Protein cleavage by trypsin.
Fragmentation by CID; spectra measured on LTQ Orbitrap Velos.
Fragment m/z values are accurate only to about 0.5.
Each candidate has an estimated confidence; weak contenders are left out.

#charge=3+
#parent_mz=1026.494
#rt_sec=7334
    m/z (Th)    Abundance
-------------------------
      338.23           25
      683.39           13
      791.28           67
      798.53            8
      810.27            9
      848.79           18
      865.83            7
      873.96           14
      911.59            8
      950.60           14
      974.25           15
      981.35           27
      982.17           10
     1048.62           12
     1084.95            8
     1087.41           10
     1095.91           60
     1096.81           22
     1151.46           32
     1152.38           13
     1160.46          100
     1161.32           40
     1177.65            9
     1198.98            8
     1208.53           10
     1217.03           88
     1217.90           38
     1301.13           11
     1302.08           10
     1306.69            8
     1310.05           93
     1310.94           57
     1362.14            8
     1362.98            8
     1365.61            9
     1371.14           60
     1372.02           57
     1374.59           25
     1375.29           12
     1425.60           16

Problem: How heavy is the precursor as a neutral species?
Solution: Neutral mass = 3 × (m/z − 1.00728) = 3076.460 Da.

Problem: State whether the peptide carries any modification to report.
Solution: No, there is none to report.

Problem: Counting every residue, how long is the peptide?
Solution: 26 residues.

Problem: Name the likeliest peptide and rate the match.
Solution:
1. SAATEWLENDTIQSLLKEHLDETDYR 99%

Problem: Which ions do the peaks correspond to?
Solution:
338.23 y2
683.39 y5
798.53 y6
810.27 y13 2+
865.83 y14-NH3 2+
873.96 y14 2+
911.59 y7
974.25 y24 3+
981.35 y16 2+
1048.62 y8
1095.91 y18 2+
1160.46 y19 2+
1177.65 y9
1217.03 y20 2+
1310.05 y21 2+
1371.14 b24 2+
1374.59 y22 2+

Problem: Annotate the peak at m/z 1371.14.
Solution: At m/z 1371.14 the ion is b24 2+, which denotes the first 24 residues (SAATEWLENDTIQSLLKEHLDETD), charge 2+.

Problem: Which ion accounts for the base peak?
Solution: You are looking at y19 2+ at m/z 1160.46, which corresponds to the last 19 residues (ENDTIQSLLKEHLDETDYR), charge 2+.